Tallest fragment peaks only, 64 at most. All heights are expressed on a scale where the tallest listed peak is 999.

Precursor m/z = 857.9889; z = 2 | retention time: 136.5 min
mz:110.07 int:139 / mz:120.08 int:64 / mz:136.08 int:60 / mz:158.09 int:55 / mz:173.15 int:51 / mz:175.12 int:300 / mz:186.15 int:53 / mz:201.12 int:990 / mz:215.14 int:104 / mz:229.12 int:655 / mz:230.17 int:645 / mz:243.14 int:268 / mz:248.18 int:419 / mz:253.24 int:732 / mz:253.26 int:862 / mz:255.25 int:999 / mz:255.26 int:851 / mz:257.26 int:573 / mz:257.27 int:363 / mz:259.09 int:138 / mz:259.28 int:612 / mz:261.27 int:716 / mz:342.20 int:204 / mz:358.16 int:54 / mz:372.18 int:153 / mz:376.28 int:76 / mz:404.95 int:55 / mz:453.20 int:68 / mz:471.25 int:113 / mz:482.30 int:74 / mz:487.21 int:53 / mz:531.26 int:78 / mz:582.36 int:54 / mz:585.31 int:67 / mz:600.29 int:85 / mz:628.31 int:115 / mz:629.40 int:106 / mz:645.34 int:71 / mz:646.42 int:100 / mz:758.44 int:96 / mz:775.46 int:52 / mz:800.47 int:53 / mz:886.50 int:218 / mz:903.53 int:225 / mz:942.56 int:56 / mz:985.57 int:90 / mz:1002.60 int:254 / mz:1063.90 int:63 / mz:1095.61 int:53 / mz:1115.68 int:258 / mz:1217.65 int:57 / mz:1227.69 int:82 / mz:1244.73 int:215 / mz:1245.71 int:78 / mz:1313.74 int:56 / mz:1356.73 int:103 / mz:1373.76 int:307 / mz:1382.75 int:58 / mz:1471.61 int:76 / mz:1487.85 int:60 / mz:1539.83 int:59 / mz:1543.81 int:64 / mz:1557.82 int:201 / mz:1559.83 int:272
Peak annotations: y1 +R = 175.12; y3 +NK[+229.1629] = 646.42; y4 +E = 775.46; y5 +Q = 903.53; y6 +V = 1002.60; y7 +L = 1115.68; y8 +E = 1244.73; y9 +E = 1373.76; y11++ +LI = 800.47; b2 +DL = 229.12; b3 +I = 342.20; b4 +E = 471.25; b5 +E = 600.29; y1-NH3 = 158.09; y3-NH3 = 629.40; y4-NH3 = 758.44; y5-NH3 = 886.50; y6-NH3 = 985.57; y8-NH3 = 1227.69; y9-NH3 = 1356.73; a2 = 201.12; internal-IEE = 372.18; intact tag = 230.17
Putative peptide: DLIEELVQENK[+229.1629]R
P(correct): 0.99
Alternative assignments: none close
Molecular formula: C71[13C]4H128N19[15N]O25
Theoretical neutral mass: 1713.9464 Da
Mass error: +9.8 ppm
Share of listed intensity explained: 38%
Cleavages seen: 10 of 11
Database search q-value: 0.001
From protein: Vitellogenin (MGAL_10B083961, A0A8B6F3S5)
Residues whose order the peaks leave open: N10-K11

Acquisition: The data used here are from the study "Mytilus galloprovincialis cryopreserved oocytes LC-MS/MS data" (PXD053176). Sample origin: Mytilus galloprovincialis. Sample details: material: oocytes; multiplexed conditions: seawater control, DMSO 1.5 M, ethylene glycol 1.5 M, each cryoprotectant with flash freezing or monitored slow freezing; fraction: 8. Proteins were subjected to digestion with trypsin. The mass spectrometer used for acquisition was LTQ Orbitrap Elite.